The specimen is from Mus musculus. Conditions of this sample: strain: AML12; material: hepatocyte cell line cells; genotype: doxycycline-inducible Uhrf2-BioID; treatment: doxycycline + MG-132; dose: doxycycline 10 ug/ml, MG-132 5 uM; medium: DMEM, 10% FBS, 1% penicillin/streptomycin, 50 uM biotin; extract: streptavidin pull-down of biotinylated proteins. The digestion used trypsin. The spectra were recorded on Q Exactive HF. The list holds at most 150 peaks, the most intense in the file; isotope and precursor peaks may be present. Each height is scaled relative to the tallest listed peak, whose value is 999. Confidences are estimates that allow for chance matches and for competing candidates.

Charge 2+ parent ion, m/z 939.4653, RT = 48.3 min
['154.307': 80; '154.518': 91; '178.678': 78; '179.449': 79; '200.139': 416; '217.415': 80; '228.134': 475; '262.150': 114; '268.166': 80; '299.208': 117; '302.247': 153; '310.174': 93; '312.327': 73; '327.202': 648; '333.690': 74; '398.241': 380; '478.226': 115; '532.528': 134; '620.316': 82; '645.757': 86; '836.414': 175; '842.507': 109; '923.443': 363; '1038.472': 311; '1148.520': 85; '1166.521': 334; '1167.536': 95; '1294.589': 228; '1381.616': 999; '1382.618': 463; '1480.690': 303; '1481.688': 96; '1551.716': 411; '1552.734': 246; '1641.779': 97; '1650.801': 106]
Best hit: NLVAVSQQDSGTSLSESR, probability 99%
Modified residues: none; Matched intensity: 79%; Order not shown by the fragments: N1-L2, G11-L14, S15-E16, S17-R18
Assignments: 200.139 is a2, 228.134 is b2, 262.150 is y2, 299.208 is a3, 310.174 is b3-NH3, 327.202 is b3, 398.241 is b4, 478.226 is y4, 836.414 is y8, 923.443 is y9, 1038.472 is y10, 1148.520 is y11-H2O, 1166.521 is y11, 1294.589 is y12, 1381.616 is y13, 1382.618 is y13+i, 1480.690 is y14, 1481.688 is y14+i, 1551.716 is y15, 1650.801 is y16